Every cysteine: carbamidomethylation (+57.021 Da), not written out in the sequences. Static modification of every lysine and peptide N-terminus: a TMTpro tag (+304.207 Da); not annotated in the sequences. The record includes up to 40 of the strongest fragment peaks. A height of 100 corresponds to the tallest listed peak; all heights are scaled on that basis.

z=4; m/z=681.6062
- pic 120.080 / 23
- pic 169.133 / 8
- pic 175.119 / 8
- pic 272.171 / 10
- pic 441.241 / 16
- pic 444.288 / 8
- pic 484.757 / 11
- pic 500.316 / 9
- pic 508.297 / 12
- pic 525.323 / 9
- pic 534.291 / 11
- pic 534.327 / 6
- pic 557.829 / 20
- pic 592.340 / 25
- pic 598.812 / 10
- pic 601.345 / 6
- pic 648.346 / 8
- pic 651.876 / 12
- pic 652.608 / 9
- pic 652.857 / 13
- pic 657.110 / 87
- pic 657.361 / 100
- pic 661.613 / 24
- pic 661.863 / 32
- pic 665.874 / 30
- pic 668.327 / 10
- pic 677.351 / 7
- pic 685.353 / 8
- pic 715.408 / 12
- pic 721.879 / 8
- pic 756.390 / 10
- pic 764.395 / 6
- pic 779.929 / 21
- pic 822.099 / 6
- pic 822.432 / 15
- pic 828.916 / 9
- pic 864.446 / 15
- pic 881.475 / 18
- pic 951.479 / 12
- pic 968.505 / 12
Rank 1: RPLSIQDS[+79.9663]FVEVSPVCPRPR
Match confidence: 0.99
Monoisotopic mass: 2722.3951 Da; Explained intensity: 79%; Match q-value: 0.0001; Protein: Semaphorin-4B (SEMA4B, Q9NPR2); Residues: 806-825; Taxon: Homo sapiens; Measured neutral mass: 2722.396 Da; Residues whose order the peaks leave open: R1-Q6, P14-V15, P17-R18
Peak identities: imm. F at 120.080, y1 at 175.119, y2 at 272.171, y7 2+ at 441.241, y8 2+ at 484.757, b6 2+ at 500.316, y4-NH3 at 508.297, y4 at 525.323, y9 2+ at 534.291, b7 2+ at 557.829, b8-H3PO4 2+ at 592.340, y10 2+ at 598.812, y11 2+ at 648.346, precursor-H3PO4 4+ at 657.110, precursor-H3PO4 4+ isotope at 657.361, b9-H3PO4 2+ at 665.874, y5-NH3 at 668.327, precursor-NH3 4+ at 677.351, y5 at 685.353, b10-H3PO4 2+ at 715.408, y12 2+ at 721.879, y13-H3PO4 2+ at 756.390, b10 2+ at 764.395, b11-H3PO4 2+ at 779.929, b11 2+ at 828.916, y7-NH3 at 864.446, y7 at 881.475, y8-NH3 at 951.479, y8 at 968.505

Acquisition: The analysed material came from Homo sapiens. Conditions of this sample: method: TMTpro 18-plex, Orbitrap HCD MS2. The digest was prepared with trypsin. Fragmentation: HCD.